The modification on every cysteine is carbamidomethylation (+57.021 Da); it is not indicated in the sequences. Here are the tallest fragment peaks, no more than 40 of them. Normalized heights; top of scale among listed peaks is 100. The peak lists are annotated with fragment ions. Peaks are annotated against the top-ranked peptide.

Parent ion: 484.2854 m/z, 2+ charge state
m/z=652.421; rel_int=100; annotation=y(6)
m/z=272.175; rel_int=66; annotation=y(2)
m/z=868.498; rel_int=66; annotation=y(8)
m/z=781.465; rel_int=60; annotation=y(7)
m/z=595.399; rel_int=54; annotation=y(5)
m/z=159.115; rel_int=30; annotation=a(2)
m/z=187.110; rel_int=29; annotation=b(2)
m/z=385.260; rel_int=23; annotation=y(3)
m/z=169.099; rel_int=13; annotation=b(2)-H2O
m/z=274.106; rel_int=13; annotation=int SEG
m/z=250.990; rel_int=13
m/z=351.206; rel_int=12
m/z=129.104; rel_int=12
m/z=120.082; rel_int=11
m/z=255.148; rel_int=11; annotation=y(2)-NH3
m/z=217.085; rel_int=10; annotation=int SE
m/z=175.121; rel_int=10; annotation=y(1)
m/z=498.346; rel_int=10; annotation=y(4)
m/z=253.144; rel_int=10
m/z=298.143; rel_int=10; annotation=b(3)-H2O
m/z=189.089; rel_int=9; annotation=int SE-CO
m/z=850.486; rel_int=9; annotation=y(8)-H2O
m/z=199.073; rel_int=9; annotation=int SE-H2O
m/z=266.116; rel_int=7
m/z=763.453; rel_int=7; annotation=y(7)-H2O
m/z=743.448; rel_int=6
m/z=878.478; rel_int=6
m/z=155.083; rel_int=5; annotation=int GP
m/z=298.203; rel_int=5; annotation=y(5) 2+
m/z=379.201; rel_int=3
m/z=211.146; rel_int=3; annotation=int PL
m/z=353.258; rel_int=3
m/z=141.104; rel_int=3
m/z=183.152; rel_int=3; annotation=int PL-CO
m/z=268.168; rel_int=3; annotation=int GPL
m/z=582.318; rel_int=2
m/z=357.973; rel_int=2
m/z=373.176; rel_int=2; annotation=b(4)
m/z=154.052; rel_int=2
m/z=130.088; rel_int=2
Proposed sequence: VSEGPLIPR
Estimated confidence: 99%
Molecular formula: C43H74N12O13; Precursor error: +6.6 ppm; Intensity explained: 86%; From protein: Large ribosomal subunit protein mL39 (MRPL39, Q9NYK5); Observed mass: 966.556 Da; Residues whose order the peaks leave open: none

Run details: Organism of origin: Homo sapiens. Fragmentation mode: HCD.